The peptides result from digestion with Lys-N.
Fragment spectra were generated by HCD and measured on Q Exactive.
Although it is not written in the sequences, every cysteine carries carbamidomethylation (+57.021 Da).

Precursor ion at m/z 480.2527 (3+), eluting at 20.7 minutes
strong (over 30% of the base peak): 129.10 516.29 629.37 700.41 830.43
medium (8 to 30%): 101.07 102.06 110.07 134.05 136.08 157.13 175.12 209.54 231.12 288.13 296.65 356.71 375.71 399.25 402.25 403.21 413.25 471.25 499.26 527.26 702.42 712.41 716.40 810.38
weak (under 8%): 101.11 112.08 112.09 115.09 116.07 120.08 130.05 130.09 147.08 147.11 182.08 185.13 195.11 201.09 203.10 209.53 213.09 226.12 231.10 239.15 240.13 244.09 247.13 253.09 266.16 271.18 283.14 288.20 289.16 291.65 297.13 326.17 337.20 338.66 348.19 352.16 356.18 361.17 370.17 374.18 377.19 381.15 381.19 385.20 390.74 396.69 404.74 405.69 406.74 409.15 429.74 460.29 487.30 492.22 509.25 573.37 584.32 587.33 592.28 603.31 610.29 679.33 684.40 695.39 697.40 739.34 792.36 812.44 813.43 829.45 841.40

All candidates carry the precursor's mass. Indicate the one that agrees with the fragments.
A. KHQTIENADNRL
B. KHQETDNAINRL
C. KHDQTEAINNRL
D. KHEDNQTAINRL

C: KHDQTEAINNRL. In terms of matched b and y ions, the counts are 3 for A, 6 for B, 13 for C and 3 for D.

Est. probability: 0.99
Assignments: 101.07: immonium Q, 101.11: a_1, 102.06: immonium E, 110.07: immonium H, 112.09: immonium R-17, 266.16: b_2, 271.18: y_2-17, 288.20: y_2, 296.65: b_5-18^2+, 297.13: b_5-17^2+, 361.17: b_6-18^2+, 370.17: b_6^2+, 381.15: int(HDQ), 381.19: b_3, 385.20: int(NNR), 396.69: b_7-18^2+, 402.25: y_3, 405.69: b_7^2+, 492.22: b_4-17, 499.26: y_4-17, 509.25: b_4, 516.29: y_4, 592.28: b_5-18, 629.37: y_5, 700.41: y_6, 739.34: b_6, 792.36: b_7-18, 810.38: b_7, 829.45: y_7